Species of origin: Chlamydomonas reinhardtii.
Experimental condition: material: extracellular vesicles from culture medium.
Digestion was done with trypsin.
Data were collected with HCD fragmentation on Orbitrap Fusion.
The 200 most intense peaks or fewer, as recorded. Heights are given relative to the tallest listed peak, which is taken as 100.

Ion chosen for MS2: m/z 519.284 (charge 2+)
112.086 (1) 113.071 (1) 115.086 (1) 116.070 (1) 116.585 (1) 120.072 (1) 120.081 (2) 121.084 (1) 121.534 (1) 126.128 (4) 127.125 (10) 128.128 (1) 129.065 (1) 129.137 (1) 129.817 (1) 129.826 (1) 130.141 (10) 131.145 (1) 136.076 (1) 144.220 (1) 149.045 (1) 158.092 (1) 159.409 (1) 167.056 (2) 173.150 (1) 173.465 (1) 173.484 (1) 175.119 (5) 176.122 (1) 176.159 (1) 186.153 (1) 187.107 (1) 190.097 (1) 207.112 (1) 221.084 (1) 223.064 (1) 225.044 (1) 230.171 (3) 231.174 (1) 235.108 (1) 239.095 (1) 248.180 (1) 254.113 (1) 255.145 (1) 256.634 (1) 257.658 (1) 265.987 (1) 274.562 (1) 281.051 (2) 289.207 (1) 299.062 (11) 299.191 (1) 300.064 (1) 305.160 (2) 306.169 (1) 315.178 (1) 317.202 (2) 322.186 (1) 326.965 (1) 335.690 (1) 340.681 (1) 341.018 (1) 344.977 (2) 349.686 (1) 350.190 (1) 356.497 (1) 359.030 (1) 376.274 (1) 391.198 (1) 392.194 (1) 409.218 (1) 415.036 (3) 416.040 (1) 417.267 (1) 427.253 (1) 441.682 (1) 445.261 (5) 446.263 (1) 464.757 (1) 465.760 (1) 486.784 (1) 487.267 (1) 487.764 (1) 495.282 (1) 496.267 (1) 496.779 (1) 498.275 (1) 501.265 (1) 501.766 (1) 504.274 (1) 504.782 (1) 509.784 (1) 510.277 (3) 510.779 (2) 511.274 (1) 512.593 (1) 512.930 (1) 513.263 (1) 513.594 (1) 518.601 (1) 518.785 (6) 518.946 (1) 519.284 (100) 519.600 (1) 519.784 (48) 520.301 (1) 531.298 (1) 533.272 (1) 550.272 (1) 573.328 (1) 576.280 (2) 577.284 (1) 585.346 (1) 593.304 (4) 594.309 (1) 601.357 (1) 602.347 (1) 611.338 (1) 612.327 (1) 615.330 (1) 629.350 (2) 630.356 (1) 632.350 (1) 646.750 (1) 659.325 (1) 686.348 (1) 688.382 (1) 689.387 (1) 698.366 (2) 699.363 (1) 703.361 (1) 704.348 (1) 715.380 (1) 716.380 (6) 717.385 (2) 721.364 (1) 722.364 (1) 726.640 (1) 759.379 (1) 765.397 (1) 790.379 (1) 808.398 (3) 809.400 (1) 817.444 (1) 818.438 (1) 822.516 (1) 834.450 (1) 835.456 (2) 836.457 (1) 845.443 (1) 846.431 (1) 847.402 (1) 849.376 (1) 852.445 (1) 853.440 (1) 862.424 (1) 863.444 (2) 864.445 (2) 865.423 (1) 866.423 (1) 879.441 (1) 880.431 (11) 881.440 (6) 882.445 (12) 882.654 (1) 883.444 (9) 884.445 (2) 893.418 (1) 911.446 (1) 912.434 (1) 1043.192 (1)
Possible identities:
1. (tmt)-SQPSSFR - probable
Modified residues: a TMT 6/10/11-plex tag on the N-terminus
Calculated monoisotopic mass: 1036.5504 Da
Intensity explained: 68%
Cleavages seen: 5 of 6
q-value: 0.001
Precursor neutral mass: 1036.553 Da
Explained peaks:
immonium R-NH3 112.086
immonium F 120.081
immonium F+i 121.084
reporter 126.128
reporter 127.125
reporter 128.128
reporter 129.137
reporter 130.141
reporter 131.145
y1-NH3 158.092
y1 175.119
y1+i 176.122
intact tag 230.171
intact tag+i 231.174
a1 289.207
y2-NH3 305.160
b1 317.202
y2 322.186
y3-NH3 392.194
y3 409.218
a2 417.267
b2-H2O 427.253
b2 445.261
b2+i 446.263
parent-H2O²⁺ 510.277
parent-H2O²⁺+i 510.779
parent²⁺ 519.284
parent²⁺+i 519.784
y5-NH3 576.280
y5-NH3+i 577.284
y5 593.304
y5+i 594.309
b4-H2O 611.338
b4-NH3 612.327
b4 629.350
b4+i 630.356
a5 688.382
a5+i 689.387
b5-H2O 698.366
b5-H2O+i 699.363
y6-H2O 703.361
b5 716.380
b5+i 717.385
y6 721.364
y6+i 722.364
a6 835.456
a6+i 836.457
b6-H2O 845.443
b6-NH3 846.431
b6 863.444
b6+i 864.445